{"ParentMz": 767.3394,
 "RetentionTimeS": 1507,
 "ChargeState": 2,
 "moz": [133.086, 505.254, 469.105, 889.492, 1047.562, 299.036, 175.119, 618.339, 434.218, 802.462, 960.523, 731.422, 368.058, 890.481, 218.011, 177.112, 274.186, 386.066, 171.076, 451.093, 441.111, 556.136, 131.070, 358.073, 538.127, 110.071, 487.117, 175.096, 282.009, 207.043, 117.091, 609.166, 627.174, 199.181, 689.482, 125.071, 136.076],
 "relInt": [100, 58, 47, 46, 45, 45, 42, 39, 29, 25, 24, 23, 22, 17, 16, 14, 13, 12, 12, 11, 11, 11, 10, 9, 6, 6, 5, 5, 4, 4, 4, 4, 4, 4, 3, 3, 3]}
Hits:
- C[Trioxidation]M[Oxidation]STSASALLAC[Carbamidomethyl]VR (90%)
Modifications: trioxidation on C1, oxidation on M2 and carbamidomethylation on C12 | Theoretical neutral mass: 1532.6633 Da | Precursor mass error: +0.6 ppm | Matched intensity: 68% | Backbone bonds with an ion: 12 of 13 | From protein: Talin rod domain-containing protein 1 (TLNRD1, Q9H1K6) | Species: Homo sapiens | Neutral mass: 1532.664 Da
Fragment assignments: y1 at 175.12 | y2 at 274.19 | y3 at 434.22 | y4 at 505.25 | y5 at 618.34 | y6 at 731.42 | y7 at 802.46 | y8 at 889.49 | y9 at 960.52 | y10 at 1047.56 | b2 at 299.04 | b3 at 386.07 | b4 at 487.12 | b3-H2O at 368.06 | b4-H2O at 469.11 | b5-H2O at 556.14 | b6-H2O at 627.17 | a3 at 358.07

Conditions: This sample is of Homo sapiens origin. Sample details: strain: HEK293T; material: cell lysate; genotype: transient expression of GFP-TLNRD1; treatment: GFP-TLNRD1 bait; medium: DMEM with 10% fetal bovine serum; extract: GFP-Trap pulldown. Proteolytic enzyme: trypsin. MS/MS on Orbitrap Fusion Lumos, fragmentation by HCD.